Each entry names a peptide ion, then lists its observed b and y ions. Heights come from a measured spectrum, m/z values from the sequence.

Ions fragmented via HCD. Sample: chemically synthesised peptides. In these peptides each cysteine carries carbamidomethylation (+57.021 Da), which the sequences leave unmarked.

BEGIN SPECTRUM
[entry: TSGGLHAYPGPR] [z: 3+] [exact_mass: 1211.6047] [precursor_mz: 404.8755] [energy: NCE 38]
m/e|Abund %|ion
175.119|12|y1+
189.087|9|b2+
213.627|4|y4++
272.172|8|y2+
277.140|1|b6++
329.193|14|y3+
399.206|25|y7++
426.246|90|y4+
512.770|3|y10++
553.273|2|b6+
556.286|2|y11++
589.309|52|y5+
660.346|100|y6+
797.405|29|y7+
967.511|1|y9+
END SPECTRUM

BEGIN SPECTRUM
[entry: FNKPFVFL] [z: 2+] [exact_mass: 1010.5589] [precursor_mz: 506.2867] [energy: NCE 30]
m/e|Abund %|ion
132.102|48|y1+
262.119|13|b2+
279.170|100|y2+
390.214|7|b3+
487.266|6|b4+
622.360|12|y5+
634.335|13|b5+
733.403|87|b6+
750.455|19|y6+
864.498|17|y7+
880.472|19|b7+
END SPECTRUM

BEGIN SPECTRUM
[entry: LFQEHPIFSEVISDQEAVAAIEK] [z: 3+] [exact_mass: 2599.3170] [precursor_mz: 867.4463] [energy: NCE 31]
m/e|Abund %|ion
147.113|16|y1+
261.160|15|b2+
276.155|30|y2+
389.239|35|y3+
433.232|2|b7++
460.277|52|y4+
506.766|4|b8++
518.261|5|b4+
531.314|81|y5+
537.277|2|y10++
550.282|5|b9++
614.803|22|b10++
630.382|41|y6+
637.335|2|y12++
655.320|55|b5+
664.338|14|b11++
701.419|62|y7+
752.373|11|b6+
764.396|3|b13++
830.462|46|y8+
865.457|29|b7+
950.460|11|b16++
958.520|19|y9+
985.978|2|b17++
1012.525|29|b8+
1073.547|34|y10+
1099.557|13|b9+
1160.579|85|y11+
1228.600|100|b10+
1273.663|22|y12+
1327.668|79|b11+
1372.732|3|y13+
1440.752|17|b12+
1527.784|2|b13+
1642.811|5|b14+
END SPECTRUM

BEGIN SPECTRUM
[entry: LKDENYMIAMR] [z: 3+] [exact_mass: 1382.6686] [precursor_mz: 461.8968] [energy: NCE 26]
m/e|Abund %|ion
175.119|10|y1+
242.186|2|b2+
245.644|5|y4++
306.159|9|y2+
311.164|2|y5++
357.213|1|b3+
377.197|59|y3+
382.185|3|b6++
490.281|100|y4+
600.299|11|b5+
621.321|29|y5+
635.800|3|y10++
763.362|30|b6+
784.384|2|y6+
894.403|11|b7+
END SPECTRUM

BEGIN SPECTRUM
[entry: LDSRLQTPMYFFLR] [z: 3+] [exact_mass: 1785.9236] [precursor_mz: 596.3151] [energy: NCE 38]
m/e|Abund %|ion
175.119|44|y1+
229.118|12|b2+
288.203|11|y2+
407.725|1|b7++
435.271|34|y3+
456.251|4|b8++
472.251|16|b4+
487.252|5|y7++
582.340|69|y4+
585.336|9|b5+
713.394|30|b6+
736.398|2|y11++
745.403|100|y5+
779.914|28|y12++
814.442|27|b7+
837.427|18|y13++
876.444|43|y6+
973.496|64|y7+
1042.535|8|b9+
1074.544|5|y8+
1205.598|2|b10+
1315.687|2|y10+
END SPECTRUM

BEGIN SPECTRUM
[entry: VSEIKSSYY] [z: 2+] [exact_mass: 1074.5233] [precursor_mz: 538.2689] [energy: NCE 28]
m/e|Abund %|ion
182.081|75|y1+
187.108|38|b2+
316.150|12|b3+
345.145|11|y2+
429.234|5|b4+
447.732|3|b8++
647.304|33|y5+
731.393|9|b7+
760.388|39|y6+
889.430|65|y7+
894.457|28|b8+
976.462|100|y8+
END SPECTRUM

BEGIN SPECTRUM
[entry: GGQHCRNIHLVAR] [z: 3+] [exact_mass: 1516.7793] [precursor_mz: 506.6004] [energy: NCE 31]
m/e|Abund %|ion
115.050|5|b2+
175.119|25|y1+
298.187|35|y5++
345.224|33|y3+
348.653|9|b6++
354.729|9|y6++
405.675|41|b7++
458.309|100|y4+
462.217|23|b8++
489.801|19|y8++
530.746|57|b9++
569.817|73|y9++
587.288|21|b10++
595.367|60|y5+
636.823|5|b11++
638.346|76|y10++
672.341|3|b12++
702.375|4|y11++
708.452|4|y6+
810.342|12|b7+
822.494|5|y7+
923.426|22|b8+
END SPECTRUM

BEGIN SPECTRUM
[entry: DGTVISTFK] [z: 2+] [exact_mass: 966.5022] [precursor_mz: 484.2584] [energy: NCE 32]
m/e|Abund %|ion
147.113|14|y1+
173.056|11|b2+
274.103|22|b3+
294.181|19|y2+
347.710|2|y6++
373.172|3|b4+
395.229|13|y3+
482.261|51|y4+
595.345|100|y5+
694.413|47|y6+
795.461|8|y7+
852.483|1|y8+
END SPECTRUM

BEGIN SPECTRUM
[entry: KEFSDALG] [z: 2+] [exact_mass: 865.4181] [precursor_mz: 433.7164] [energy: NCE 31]
m/e|Abund %|ion
189.123|26|y2+
258.145|10|b2+
405.213|9|b3+
492.245|7|b4+
607.272|38|b5+
678.309|100|b6+
END SPECTRUM

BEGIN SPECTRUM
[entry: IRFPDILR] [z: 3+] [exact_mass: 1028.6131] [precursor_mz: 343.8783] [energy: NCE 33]
m/e|Abund %|ion
175.119|79|y1+
270.192|73|b2+
288.203|100|y2+
401.287|59|y3+
417.261|57|b3+
458.772|20|y7++
613.367|14|y5+
629.341|66|b5+
END SPECTRUM